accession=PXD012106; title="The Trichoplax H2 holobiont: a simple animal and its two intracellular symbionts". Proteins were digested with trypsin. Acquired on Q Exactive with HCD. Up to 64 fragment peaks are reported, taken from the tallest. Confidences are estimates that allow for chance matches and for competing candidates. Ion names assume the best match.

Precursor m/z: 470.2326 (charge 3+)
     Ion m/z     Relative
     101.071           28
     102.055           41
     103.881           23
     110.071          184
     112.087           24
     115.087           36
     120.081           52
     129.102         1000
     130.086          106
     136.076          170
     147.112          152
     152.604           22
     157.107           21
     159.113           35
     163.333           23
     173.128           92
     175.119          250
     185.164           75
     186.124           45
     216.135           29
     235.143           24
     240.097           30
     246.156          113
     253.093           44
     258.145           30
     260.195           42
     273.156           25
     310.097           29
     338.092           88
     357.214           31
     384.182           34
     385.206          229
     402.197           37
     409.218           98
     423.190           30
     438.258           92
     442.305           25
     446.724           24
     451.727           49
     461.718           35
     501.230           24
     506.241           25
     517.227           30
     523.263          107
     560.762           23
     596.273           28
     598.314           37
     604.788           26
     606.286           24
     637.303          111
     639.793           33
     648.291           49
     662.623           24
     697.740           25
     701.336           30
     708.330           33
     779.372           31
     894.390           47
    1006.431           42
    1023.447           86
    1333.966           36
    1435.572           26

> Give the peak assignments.
y1 (175.119), y2 (246.156), y3 (409.218), y4 (523.263), y5 (637.303), y6 (708.330), y7 (779.372), y8 (894.390), y9 (1023.447), y11++ (604.788), y12++ (648.291), b3 (258.145), b7 (701.336), y1-H2O (157.107), y4-NH3 (506.241), y9-NH3 (1006.431), y11-NH3++ (596.273), y12-NH3++ (639.793), a2 (173.128), internal SGK (273.156), internal SGKE (402.197), immonium E (102.055), immonium R-NH3 (112.087), immonium Y (136.076)

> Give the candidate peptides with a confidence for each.
ISGKEDAANNYAR
Match confidence: confident, 99%

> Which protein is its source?
Tubulin alpha chain (TRIADDRAFT_63797, B3RTC4, Trichoplax adhaerens), residues 104 to 116 (not unique: other genes encoding it, 4).

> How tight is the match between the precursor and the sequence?
theoretical_mz=470.2320; error=+1.2 ppm.

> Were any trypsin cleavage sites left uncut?
1 missed, following K4.